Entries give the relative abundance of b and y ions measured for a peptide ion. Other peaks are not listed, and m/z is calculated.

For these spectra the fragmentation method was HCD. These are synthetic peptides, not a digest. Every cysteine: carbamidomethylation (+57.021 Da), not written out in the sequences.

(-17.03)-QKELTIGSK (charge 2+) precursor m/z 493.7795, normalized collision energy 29
147.113 17 y1
234.145 16 y2
240.134 76 b2
291.166 75 y3
369.177 47 b3
404.250 43 y4
438.263 5 y8²⁺
482.261 37 b4
505.298 100 y5
583.309 13 b5
618.382 52 y6
696.393 6 b6
747.425 72 y7
753.414 2 b7
840.446 3 b8

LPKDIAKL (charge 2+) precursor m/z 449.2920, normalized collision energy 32
132.102 11 y1
211.144 9 b2
260.197 15 y2
331.234 8 y3
339.239 2 b3
344.224 9 y6²⁺
383.745 10 b7²⁺
392.750 100 y7²⁺
444.318 6 y4
454.266 17 b4
559.345 22 y5
567.350 6 b5
638.387 17 b6
687.440 30 y6
766.482 4 b7
784.493 37 y7

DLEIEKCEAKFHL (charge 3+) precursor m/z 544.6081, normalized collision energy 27
132.102 6 y1
229.118 32 b2
269.161 7 y2
308.184 6 y5²⁺
358.161 17 b3
416.229 4 y3
452.721 2 y7²⁺
471.245 2 b4
516.768 15 y8²⁺
581.290 26 y9²⁺
615.361 5 y5
637.832 56 y10²⁺
702.353 100 y11²⁺
744.404 2 y6
750.861 11 b12²⁺
904.435 5 y7

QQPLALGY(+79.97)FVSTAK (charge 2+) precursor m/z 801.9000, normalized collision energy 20
147.113 2 y1
218.150 3 y2
257.124 50 b2
319.198 2 y3
406.230 9 y4
467.261 3 b4
538.298 6 b5
651.382 8 b6
673.841 100 y12²⁺
895.396 6 y7
952.418 65 y8
1065.502 38 y9
1136.539 29 y10
1346.676 53 y12

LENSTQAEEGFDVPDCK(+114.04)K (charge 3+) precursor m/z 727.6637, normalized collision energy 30
147.113 2 y1
243.134 15 b2
357.177 5 b3
381.184 34 y5²⁺
389.251 4 y2
430.718 4 y6²⁺
444.209 2 b4
545.257 1 b5
549.281 11 y3
664.308 8 y4
673.315 4 b6
744.352 6 b7
754.838 2 y12²⁺
761.361 100 y5
860.429 12 y6
869.391 2 y14²⁺
873.395 3 b8
912.907 2 y15²⁺
969.929 2 y16²⁺
975.456 11 y7
1002.437 2 b9
1059.459 3 b10
1122.525 3 y8
1179.546 7 y9
1308.589 3 y10
1321.554 3 b12
1437.631 2 y11
1508.669 2 y12

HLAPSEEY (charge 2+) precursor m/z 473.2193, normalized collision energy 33
182.081 100 y1
251.150 58 b2
311.124 2 y2
322.187 56 b3
419.240 2 b4
506.272 14 b5
635.315 43 b6
764.357 28 b7

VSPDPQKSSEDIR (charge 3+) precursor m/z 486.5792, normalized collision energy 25
187.108 22 b2
288.203 26 y2
530.275 69 y9²⁺
532.273 1 y4
587.789 10 y10²⁺
619.305 3 y5
636.315 100 y11²⁺
679.831 26 y12²⁺
706.337 6 y6
834.432 3 y7
1059.543 2 y9

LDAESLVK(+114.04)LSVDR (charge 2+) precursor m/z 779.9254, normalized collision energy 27
175.119 14 y1
229.118 20 b2
290.146 15 y2
300.155 21 b3
389.214 13 y3
429.198 18 b4
476.246 57 y4
516.230 10 b5
589.330 50 y5
629.314 24 b6
630.351 14 y10²⁺
665.870 32 y11²⁺
723.383 25 y12²⁺
728.383 19 b7
831.468 100 y6
930.537 74 y7
970.520 17 b8
1043.621 28 y8
1083.604 14 b9
1130.653 67 y9
1259.695 14 y10
1269.705 9 b11

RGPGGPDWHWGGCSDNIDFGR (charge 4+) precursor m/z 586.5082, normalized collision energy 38
175.119 50 y1
214.130 5 b2
232.140 29 y2
368.204 7 b4
379.209 100 y3
425.226 29 b5
480.725 33 b9²⁺
494.236 100 y4
573.765 19 b10²⁺
602.276 23 b11²⁺
607.320 18 y5
630.786 35 b12²⁺
637.305 73 b7
710.802 11 b13²⁺
721.363 19 y6
811.831 19 b15²⁺
823.385 30 b8
836.390 6 y7
868.853 12 b16²⁺
960.443 37 b9
1146.523 4 b10

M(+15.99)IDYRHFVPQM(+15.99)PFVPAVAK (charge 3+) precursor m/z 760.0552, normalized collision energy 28
147.113 8 y1
218.150 13 y2
261.127 2 b2
317.218 3 y3
376.154 2 b3
414.753 6 y8²⁺
416.692 7 b6²⁺
485.308 30 y5
488.270 7 y9²⁺
490.226 27 b7²⁺
539.761 33 b8²⁺
552.299 3 y10²⁺
584.377 4 y6
588.287 4 b9²⁺
600.826 100 y11²⁺
650.360 5 y12²⁺
652.316 21 b10²⁺
695.318 3 b5
725.834 18 b11²⁺
828.498 62 y8
832.377 12 b6
847.895 5 b13²⁺
897.429 11 b14²⁺
952.006 4 y16²⁺
975.533 15 y9
979.445 10 b7
981.474 5 b16²⁺
1009.519 7 y17²⁺
1031.008 3 b17²⁺
1066.526 3 b18²⁺
1078.514 86 b8
1103.592 3 y10
1200.645 21 y11
1303.625 2 b10
1450.661 2 b11

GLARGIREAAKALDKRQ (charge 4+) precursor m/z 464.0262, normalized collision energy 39
147.076 13 y1
171.113 10 b2
216.140 4 y3²⁺
242.150 3 b3
273.653 4 y4²⁺
303.178 14 y2
330.195 8 y5²⁺
362.732 6 b7²⁺
365.714 3 y6²⁺
398.251 7 b4
398.907 20 b12³⁺
429.249 1 y11³⁺
429.761 2 y7²⁺
431.272 100 y3
436.602 2 b13³⁺
455.272 4 b5
462.772 17 b9²⁺
465.280 1 y8²⁺
474.944 1 b14³⁺
498.291 24 b10²⁺
500.799 2 y9²⁺
517.642 2 b15³⁺
546.299 61 y4
562.338 84 b11²⁺
568.357 4 b6
597.857 14 b12²⁺
599.359 1 y16³⁺
659.383 20 y5
711.912 5 b14²⁺
728.423 2 y13²⁺
730.421 15 y6
858.516 1 y7
995.574 2 b10

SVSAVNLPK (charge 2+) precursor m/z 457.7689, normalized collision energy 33
147.113 5 y1
187.108 42 b2
244.166 71 y2
274.140 5 b3
357.250 12 y3
471.293 15 y4
570.361 19 y5
641.398 15 y6
728.430 100 y7

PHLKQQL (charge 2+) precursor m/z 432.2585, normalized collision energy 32
132.102 12 y1
235.119 100 b2
260.160 6 y2
302.682 9 b5²⁺
348.203 13 b3
366.711 13 b6²⁺
383.732 61 y6²⁺
388.219 8 y3
516.314 24 y4
604.357 5 b5
629.398 26 y5
766.457 16 y6

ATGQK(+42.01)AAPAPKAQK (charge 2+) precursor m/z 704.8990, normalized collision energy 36
147.113 6 y1
173.092 17 b2
275.171 5 y2
346.208 20 y3
358.172 10 b4
474.303 5 y4
526.317 1 y10²⁺
528.278 10 b5
571.356 100 y5
599.315 7 b6
642.393 10 y6
669.380 2 y13²⁺
670.352 3 b7
739.446 100 y7
810.483 46 y8
838.442 1 b9
881.520 51 y9
1051.626 22 y10
1134.627 1 b12
1236.706 3 y12